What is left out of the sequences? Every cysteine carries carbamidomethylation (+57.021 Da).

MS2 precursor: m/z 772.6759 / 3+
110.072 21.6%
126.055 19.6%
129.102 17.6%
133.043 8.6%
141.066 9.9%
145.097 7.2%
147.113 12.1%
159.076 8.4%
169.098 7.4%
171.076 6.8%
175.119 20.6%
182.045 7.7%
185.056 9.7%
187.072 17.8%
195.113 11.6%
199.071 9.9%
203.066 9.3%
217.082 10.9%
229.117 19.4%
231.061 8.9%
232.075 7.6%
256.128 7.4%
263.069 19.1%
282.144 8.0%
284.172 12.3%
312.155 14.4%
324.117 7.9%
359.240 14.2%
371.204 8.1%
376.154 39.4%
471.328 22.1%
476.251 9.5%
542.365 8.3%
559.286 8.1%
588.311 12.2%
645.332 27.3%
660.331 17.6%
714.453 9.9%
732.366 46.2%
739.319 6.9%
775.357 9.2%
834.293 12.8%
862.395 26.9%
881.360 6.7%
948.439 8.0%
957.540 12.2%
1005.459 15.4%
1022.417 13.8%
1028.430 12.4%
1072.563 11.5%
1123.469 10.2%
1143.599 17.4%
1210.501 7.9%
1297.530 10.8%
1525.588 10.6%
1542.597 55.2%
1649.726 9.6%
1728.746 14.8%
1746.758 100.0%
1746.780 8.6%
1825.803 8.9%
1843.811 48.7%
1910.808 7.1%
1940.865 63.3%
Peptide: LDM(ox)PPPPSPASSTCSDTSTSHK
Certainty: 99%
Mods: oxidation on M3 | Precursor error: +0.6 ppm | Matched intensity: 58% | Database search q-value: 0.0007 | Residues the ladder does not order: L1-D2, P6-A10, S18-T19
Interpreted peaks:
  147.113 y1
  284.172 y2
  371.204 y3
  559.286 y5
  660.331 y6
  775.357 y7
  862.395 y8
  1022.417 y9
  1123.469 y10
  1210.501 y11
  1297.530 y12
  1746.758 y17
  1843.811 y18
  1940.865 y19
  229.117 b2
  376.154 b3
  129.102 y1-H2O
  1728.746 y17-H2O
  1825.803 y18-H2O
  312.155 b3-CH4SO
  141.066 AS-H2O internal
  159.076 AS internal
  169.098 PA internal
  185.056 SD-H2O internal
  195.113 PP internal
  199.071 DT-H2O internal
  203.066 SD internal
  217.082 DT internal
  256.128 SPA internal
  263.069 DM(ox) internal
  282.144 PPS internal
  476.251 PPPPS internal
  110.072 immonium H
  133.043 immonium C(cam)

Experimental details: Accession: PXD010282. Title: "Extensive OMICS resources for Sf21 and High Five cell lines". Organisms in this study: Spodoptera frugiperda and Trichoplusia ni. Recorded for this sample: strain: Sf21; material: cells; extract: tryptic peptides, high pH reversed-phase prefractionated; method: MaxQuant Andromeda peak list, HCD FTMS. Digestion enzyme: trypsin. Multiply charged fragments may be listed at their singly charged m/z, since the data were charge-deconvoluted.